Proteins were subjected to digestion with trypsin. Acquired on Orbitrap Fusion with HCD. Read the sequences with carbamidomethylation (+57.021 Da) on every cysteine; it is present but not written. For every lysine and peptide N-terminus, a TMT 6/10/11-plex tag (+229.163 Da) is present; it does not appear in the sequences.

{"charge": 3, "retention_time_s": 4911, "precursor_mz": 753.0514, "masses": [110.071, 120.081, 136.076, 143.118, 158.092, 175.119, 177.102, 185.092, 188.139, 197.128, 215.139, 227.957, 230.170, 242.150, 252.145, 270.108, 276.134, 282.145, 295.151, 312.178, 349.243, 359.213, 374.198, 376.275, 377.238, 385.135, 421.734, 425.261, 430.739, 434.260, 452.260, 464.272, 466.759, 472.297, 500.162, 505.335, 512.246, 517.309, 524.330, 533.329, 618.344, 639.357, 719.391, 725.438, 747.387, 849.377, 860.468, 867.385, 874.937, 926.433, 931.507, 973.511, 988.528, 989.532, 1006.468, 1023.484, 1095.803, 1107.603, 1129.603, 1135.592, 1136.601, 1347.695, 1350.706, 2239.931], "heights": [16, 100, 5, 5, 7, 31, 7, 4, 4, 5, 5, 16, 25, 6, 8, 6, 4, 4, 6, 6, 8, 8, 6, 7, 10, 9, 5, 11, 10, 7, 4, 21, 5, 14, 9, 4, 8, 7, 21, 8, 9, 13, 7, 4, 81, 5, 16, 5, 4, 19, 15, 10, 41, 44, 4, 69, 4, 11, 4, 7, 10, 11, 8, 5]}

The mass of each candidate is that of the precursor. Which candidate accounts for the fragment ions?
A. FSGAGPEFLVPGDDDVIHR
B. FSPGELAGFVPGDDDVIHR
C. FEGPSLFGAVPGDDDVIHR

Which one? B, FSPGELAGFVPGDDDVIHR. Looking at matched b and y ions, we get 11 for A, 16 for B and 12 for C.

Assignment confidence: 0.99
Fragment annotation: {"110.071": "imm. H", "120.081": "imm. F", "158.092": "y1-NH3", "175.119": "y1", "185.092": "int SP", "197.128": "int VP", "230.170": "cleaved tag", "242.150": "int LAG", "270.108": "int PGD", "276.134": "int AGF", "295.151": "y2-NH3", "312.178": "y2", "349.243": "a1", "377.238": "b1", "385.135": "int PGDD", "425.261": "y3", "464.272": "b2", "500.162": "int PGDDD", "512.246": "y9^2", "524.330": "y4", "533.329": "a3", "618.344": "b4", "639.357": "y5", "719.391": "a5", "747.387": "b5", "860.468": "b6", "926.433": "y8", "931.507": "b7", "988.528": "b8", "989.532": "b8 13C", "1023.484": "y9", "1107.603": "a9", "1135.592": "b9"}